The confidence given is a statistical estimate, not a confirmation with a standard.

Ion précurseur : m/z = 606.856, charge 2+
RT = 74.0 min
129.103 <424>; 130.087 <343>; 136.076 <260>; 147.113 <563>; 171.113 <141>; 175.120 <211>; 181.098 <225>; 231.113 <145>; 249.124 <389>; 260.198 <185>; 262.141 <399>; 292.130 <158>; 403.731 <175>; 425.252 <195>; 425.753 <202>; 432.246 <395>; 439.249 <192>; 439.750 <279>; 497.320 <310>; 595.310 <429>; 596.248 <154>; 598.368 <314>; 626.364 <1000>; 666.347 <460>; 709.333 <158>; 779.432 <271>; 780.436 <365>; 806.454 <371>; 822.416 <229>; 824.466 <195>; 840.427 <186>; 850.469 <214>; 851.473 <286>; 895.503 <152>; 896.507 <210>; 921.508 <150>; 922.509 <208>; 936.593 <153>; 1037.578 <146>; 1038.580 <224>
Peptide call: EFAEHILLLK - 0.90
Formula: C58H93N13O15; Theoretical neutral mass: 1211.6914 Da; Matched intensity: 25%; Bond coverage: 4 of 9; Source protein: N-acylneuraminate cytidylyltransferase A (cmasa, Q0E671); Protein's organism: Danio rerio; Order not shown by the fragments: E1-F2, A3-L7
Peak assignments:
147.113,y1
129.103,y1-H2O
249.124,a2
130.087,y1-NH3
822.416,b7-H2O
840.427,b7
260.198,y2
709.333,b6-H2O
596.248,b5-H2O
936.593,y8

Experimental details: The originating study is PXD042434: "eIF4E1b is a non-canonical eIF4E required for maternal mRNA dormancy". The sample is from Danio rerio. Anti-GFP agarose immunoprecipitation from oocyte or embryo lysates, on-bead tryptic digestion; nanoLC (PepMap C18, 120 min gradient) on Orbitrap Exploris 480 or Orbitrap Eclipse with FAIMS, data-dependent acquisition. The protein sample was treated with trypsin for digestion. The peptide ions were fragmented by HCD.